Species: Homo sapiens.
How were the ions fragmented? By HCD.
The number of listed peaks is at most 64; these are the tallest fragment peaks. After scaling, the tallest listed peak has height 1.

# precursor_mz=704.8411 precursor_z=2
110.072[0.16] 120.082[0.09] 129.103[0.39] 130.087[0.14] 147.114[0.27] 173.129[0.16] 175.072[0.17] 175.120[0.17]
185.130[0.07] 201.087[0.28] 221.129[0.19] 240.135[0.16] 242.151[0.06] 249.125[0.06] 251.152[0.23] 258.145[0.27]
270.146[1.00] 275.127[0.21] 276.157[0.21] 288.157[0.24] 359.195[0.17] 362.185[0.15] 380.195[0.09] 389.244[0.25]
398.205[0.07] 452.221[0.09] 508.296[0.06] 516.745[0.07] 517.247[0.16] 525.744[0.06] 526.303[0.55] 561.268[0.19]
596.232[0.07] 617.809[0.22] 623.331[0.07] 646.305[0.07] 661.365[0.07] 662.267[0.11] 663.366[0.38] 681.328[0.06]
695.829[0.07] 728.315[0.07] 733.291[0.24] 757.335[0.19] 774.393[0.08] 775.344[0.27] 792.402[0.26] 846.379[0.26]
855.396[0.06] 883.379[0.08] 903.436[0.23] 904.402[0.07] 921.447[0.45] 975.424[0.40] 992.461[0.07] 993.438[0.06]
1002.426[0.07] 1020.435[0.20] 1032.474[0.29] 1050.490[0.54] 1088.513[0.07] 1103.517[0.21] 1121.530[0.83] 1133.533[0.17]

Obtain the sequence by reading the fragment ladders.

Converting the precursor at m/z 704.8411 (2+) to neutral mass gives 1407.668 Da.

y ions in order from the C-terminus, measured from water plus a proton (19.018):
y1 147.114: +128.096 = K
y2 276.157: +129.043 = E
y3 389.244: +113.087 = L/I
y4 526.303: +137.059 = H
y5 663.366: +137.063 = H
y6 792.402: +129.036 = E
y7 921.447: +129.045 = E
y8 1050.490: +129.043 = E
y9 1121.530: +71.040 = A
MH+ exceeds the last y ion by 287.14, corresponding to a gap that may be M + R, or T + W (this step gives no order)

Reading from the N-terminal end, the b series starts at a proton (1.007):
b2 175.072: +174.065 = a mass that would fit S + S
b3 288.157: +113.085 = L/I
b4 359.195: +71.038 = A
b? 883.379: +524.184 = residues left unassigned
b? 1020.435: +137.056 = H
b? 1133.533: +113.098 = L/I
What is left from the last b ion to MH+ less water: 257.13 = a gap that may be A + W, or E + K, or R + T (this step gives no order)

Partial sequence: <gap 174.065>LAEEEHHLEK. L = Leu or Ile.

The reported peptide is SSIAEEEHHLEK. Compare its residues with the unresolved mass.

174.065 = SS (calculated 174.064)
The whole peptide comes to 1407.663 Da, against 1407.668 measured.

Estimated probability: 99%
What each peak is: 147.11 = y1 +K, 276.16 = y2 +E, 389.24 = y3 +L, 526.30 = y4 +H, 663.37 = y5 +H, 792.40 = y6 +E, 921.45 = y7 +E, 1050.49 = y8 +E, 525.74 = y8++, 1121.53 = y9 +A, 561.27 = y9++, 617.81 = y10++ +I, 175.07 = b2 +SS, 288.16 = b3 +I, 359.20 = b4 +A, 883.38 = b8, 1020.44 = b9 +H, 1133.53 = b10 +L, 129.10 = y1-H2O, 130.09 = y1-NH3, 258.15 = y2-H2O, 508.30 = y4-H2O, 774.39 = y6-H2O, 903.44 = y7-H2O, 452.22 = y7-H2O++, 1032.47 = y8-H2O, 516.75 = y8-H2O++, 1103.52 = y9-H2O, 270.15 = b3-H2O, 728.32 = b7-H2O, 1002.43 = b9-H2O, 695.83 = p-H2O++, 185.13 = IA internal, 201.09 = AE internal, 251.15 = HL internal, 275.13 = HH internal, 362.19 = HLE-H2O internal, 380.20 = HLE internal, 110.07 = immonium H